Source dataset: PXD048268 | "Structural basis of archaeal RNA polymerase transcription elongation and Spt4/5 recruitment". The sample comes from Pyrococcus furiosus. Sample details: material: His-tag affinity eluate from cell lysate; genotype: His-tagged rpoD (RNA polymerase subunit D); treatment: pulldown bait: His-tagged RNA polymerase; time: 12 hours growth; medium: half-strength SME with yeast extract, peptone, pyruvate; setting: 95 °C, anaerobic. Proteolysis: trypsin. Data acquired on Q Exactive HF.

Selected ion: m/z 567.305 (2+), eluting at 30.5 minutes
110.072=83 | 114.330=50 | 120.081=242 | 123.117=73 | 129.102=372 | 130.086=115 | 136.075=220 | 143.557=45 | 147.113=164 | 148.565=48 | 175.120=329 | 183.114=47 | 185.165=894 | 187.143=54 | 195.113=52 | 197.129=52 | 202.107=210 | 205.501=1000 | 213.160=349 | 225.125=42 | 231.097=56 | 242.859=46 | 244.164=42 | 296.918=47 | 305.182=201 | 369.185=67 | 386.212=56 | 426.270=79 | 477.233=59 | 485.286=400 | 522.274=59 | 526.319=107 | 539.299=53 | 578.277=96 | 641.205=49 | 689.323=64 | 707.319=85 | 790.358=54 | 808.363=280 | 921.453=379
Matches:
* VIITETGDGTK: confident
PTMs: none
Explained intensity: 46%
Bonds covered: 7 of 10
Source protein: DNA-directed RNA polymerase subunit beta (PF1564, Q8U0M3)
What each peak is: 129.102 is y1-H2O; 130.086 is y1-NH3; 147.113 is y1; 185.165 is a2; 213.160 is b2; 231.097 is int(TE); 305.182 is y3; 477.233 is y5; 578.277 is y6; 707.319 is y7; 790.358 is y8-H2O; 808.363 is y8; 921.453 is y9